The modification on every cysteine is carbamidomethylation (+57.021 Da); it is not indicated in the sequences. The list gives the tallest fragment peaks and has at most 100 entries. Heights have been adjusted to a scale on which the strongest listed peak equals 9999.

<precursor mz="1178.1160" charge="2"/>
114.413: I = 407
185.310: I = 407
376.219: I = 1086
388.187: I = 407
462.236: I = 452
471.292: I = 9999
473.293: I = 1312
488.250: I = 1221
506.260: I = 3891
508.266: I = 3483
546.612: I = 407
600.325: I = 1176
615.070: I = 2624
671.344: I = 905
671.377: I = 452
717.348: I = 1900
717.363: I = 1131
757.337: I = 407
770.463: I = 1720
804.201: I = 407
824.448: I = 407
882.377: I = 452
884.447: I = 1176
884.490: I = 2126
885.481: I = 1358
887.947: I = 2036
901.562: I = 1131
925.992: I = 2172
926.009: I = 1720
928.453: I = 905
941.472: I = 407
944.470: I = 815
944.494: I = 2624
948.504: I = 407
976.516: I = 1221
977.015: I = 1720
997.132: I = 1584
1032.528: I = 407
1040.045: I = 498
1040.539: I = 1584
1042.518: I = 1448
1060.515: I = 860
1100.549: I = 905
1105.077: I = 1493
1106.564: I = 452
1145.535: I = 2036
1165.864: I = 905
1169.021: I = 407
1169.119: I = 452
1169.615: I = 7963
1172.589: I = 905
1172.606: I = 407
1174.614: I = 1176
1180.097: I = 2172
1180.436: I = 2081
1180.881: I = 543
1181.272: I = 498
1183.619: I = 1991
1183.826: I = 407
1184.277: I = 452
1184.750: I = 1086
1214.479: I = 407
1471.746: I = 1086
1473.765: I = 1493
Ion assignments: {"471.292": "y4", "600.325": "y5 +E", "671.377": "y6 +A", "884.490": "y9 +GGV", "1040.045": "y19++", "506.260": "b4", "717.363": "b6 +PN", "944.494": "b8 +NI", "1172.589": "b10 +DI", "1471.746": "b12 +WI", "388.187": "b3-NH3", "488.250": "b4-H2O", "1169.119": "parent-H2O++", "1169.615": "parent-NH3++"}
ID: LYQTPNNIDIWIGGVAEPLNK
Estimated probability: 90%
Elemental formula: C108H167N27O32 | Calculated monoisotopic mass: 2354.2270 Da | Explained intensity: 38% | From protein: Myeloperoxidase (MPO, A6QPT4) | Organism: Bos taurus | Order not shown by the fragments: L1-Y2, Q3-T4, P5-N6, N7-I8, D9-I10, W11-I12, G13-V15, P18-K21

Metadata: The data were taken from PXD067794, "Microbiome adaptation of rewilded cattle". Organism of origin: Bos taurus. The study examines the gut microbiome of a herd of rewilded cattle foraging on forest plants, grasses and seaweeds, using metagenomics, metaproteomics and plant DNA sequencing. Faecal samples from one collection period were analysed by metaproteomics to see which forages are digested and how microbial functions look. Experimental condition: material: feces; setting: rewilded free-ranging herd, forest and coastal foraging; extract: microbial cell protein, in-gel tryptic digest. Protease: trypsin. Tandem mass spectra were obtained on timsTOF Pro.